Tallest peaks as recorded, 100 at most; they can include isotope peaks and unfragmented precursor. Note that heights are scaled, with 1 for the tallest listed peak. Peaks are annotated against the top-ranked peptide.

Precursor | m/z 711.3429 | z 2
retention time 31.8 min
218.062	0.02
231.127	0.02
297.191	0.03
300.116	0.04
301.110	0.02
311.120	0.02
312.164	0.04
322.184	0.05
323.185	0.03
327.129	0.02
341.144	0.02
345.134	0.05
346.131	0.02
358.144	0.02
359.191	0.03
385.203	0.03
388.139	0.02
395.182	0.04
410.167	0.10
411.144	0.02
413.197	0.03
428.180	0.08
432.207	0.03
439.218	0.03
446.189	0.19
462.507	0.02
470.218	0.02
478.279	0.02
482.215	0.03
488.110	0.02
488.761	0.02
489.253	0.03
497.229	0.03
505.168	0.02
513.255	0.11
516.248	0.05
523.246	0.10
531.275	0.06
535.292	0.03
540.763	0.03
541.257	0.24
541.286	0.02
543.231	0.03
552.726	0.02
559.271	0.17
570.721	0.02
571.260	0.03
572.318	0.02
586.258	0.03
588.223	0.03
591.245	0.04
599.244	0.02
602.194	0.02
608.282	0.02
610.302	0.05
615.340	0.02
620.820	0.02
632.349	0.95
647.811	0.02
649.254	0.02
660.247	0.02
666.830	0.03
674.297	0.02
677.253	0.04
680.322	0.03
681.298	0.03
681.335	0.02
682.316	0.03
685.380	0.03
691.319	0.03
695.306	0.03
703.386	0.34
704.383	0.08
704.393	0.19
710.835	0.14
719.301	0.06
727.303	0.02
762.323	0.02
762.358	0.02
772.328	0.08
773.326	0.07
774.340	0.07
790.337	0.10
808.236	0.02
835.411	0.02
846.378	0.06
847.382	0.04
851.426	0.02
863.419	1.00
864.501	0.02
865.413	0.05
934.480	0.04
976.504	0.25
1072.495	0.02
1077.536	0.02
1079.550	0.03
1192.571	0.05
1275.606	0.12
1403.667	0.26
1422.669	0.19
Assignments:
y(2) +FR: 322.184
y(4) +GV: 478.279
y(5) +G: 535.292
y(6) +P: 632.349
y(7) +A: 703.386
y(8) +C(cam): 863.419
y(8) 2+: 432.207
y(9) +I: 976.504
y(9) 2+: 488.761
y(10) +T: 1077.536
y(11) +D: 1192.571
b(4): 345.134
b(5) +T: 446.189
b(6) +I: 559.271
b(7) +C(cam): 719.301
b(8) +A: 790.337
y(8)-NH3: 846.378
y(12)-H2O: 1275.606
b(4)-H2O: 327.129
b(5)-H2O: 428.180
b(6)-H2O: 541.257
b(8)-H2O: 772.328
a(6): 531.275
y(7) 13C: 704.393
b(8)-H2O 13C: 773.326
y(8)-NH3 13C: 847.382
Proposed peptide: GATDTIC(cam)APGGVFR 99%
Modified residues: carbamidomethylation on C7
Theoretical neutral mass: 1420.6769 Da
Backbone bonds with an ion: 9 of 13
Source protein: Vitamin B12 receptor (CCNA_01826, A0A0H3C7I0)
Organism: Caulobacter vibrioides
Cleavage: one end was not made by the enzyme
Order not shown by the fragments: G1-T3, G11-V12, F13-R14

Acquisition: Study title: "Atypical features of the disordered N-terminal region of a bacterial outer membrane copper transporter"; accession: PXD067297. The sample analysed here came from Caulobacter vibrioides NA1000. Sample conditions: strain: NA1000; medium: PYE. The proteins underwent trypsin digestion. The data come from timsTOF Pro.